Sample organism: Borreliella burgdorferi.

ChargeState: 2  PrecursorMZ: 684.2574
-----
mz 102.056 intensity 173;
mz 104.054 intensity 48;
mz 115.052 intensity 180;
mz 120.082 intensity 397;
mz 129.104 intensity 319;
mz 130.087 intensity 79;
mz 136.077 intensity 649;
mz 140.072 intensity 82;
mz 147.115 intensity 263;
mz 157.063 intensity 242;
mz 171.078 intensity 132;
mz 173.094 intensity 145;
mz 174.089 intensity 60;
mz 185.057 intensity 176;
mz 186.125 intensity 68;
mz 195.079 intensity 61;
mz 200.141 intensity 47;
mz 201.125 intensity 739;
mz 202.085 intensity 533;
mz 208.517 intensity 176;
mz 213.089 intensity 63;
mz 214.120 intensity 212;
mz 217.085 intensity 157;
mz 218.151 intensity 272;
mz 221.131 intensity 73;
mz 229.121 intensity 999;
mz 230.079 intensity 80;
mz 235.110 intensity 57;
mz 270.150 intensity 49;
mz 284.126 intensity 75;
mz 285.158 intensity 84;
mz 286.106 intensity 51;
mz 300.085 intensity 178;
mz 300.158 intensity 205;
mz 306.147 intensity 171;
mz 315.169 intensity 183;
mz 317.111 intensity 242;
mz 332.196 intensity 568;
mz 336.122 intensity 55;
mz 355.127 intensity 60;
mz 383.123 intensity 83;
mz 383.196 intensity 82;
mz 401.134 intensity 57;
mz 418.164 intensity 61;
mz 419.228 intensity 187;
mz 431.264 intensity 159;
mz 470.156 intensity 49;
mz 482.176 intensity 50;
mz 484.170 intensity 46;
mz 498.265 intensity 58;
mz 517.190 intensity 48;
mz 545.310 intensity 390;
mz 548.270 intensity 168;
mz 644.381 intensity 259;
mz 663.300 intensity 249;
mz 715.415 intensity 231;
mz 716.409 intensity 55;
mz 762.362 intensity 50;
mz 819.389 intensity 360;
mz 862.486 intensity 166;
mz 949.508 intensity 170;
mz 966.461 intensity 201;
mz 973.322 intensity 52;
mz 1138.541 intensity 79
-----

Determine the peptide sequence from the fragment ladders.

The precursor ion (m/z 684.2574, charge 2+) has a neutral mass of 1366.500 Da.

y series | from C-terminus | start H2O + H+ (19.018):
y1 147.115: +128.097 = K
y2 218.151: +71.036 = A
y3 332.196: +114.045 = N
y4 431.264: +99.068 = V
y5 545.310: +114.046 = N
y6 644.381: +99.071 = V
y7 715.415: +71.034 = A
y8 862.486: +147.071 = F
From the final y ion to the whole peptide (MH+): 505.02 = a gap that this step does not resolve

The steps fix [gap 505.02]FAVNVNAK, where a mass stands for residues that they leave open.

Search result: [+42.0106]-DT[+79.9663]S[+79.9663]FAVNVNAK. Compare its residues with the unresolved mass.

505.02 Da is [+42.0106]-DT[+79.9663]S[+79.9663], whose residues add up to 505.050.
The whole peptide comes to 1366.521 Da, against 1366.500 measured.

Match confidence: secure
Explained peaks: 120.082 immonium F; 129.104 y1-H2O+; 130.087 y1-NH3+; 147.115 y1+; 200.141 y2-H2O+; 201.125 y2-NH3+; 218.151 y2+; 285.158 int(AVN); 315.169 y3-NH3+; 332.196 y3+; 431.264 y4+; 545.310 y5+; 644.381 y6+; 715.415 y7+; 716.409 y7+ isotope; 862.486 y8+